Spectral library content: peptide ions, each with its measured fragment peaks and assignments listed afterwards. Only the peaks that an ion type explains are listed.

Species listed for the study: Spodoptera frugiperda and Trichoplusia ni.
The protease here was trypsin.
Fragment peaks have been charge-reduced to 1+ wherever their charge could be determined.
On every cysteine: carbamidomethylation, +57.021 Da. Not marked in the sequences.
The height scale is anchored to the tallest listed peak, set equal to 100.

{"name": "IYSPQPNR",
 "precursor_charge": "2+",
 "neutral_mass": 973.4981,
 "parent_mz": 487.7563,
 "peak_mz": [136.076,175.119,185.092,198.123,226.119,249.160,251.103,272.135,277.155,297.653,364.188,369.189,386.215,422.214,497.251,514.274,611.327,680.345,681.334,698.358,843.414,861.422],
 "intensity": [28,5,1,2,6,41,4,1,21,2,4,6,28,3,3,8,75,7,4,100,3,35],
 "assignment": ["immonium Y","y1","internal SP","internal PQ-CO","internal PQ","a2","internal YS","y2-NH3","b2","y5-NH3^2+","b3","y3-NH3","y3","y7-H2O^2+","y4-NH3","y4","y5","y6-H2O","y6-NH3","y6","y7-H2O","y7"]}
Estimated confidence: 99%

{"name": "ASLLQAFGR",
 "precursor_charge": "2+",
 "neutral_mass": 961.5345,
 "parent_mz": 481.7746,
 "peak_mz": [120.081,131.082,158.093,159.077,173.129,175.119,199.181,201.124,215.115,227.176,232.140,242.150,254.150,272.161,313.187,346.197,357.252,362.180,379.209,385.246,450.247,561.280,578.305,691.390,804.474,891.509],
 "intensity": [5,5,2,7,5,6,10,6,2,4,8,6,50,13,2,2,4,2,18,2,55,17,100,77,20,7],
 "assignment": ["immonium F","a2","y1-NH3","b2","internal SL-CO","y1","internal LL-CO","internal SL","y2-NH3","internal LL","y2","internal LQ","b3-H2O","b3","internal LQA","y6^2+","a4","y3-NH3","y3","b4","y4","y5-NH3","y5","y6","y7","y8"]}
Estimated confidence: 99%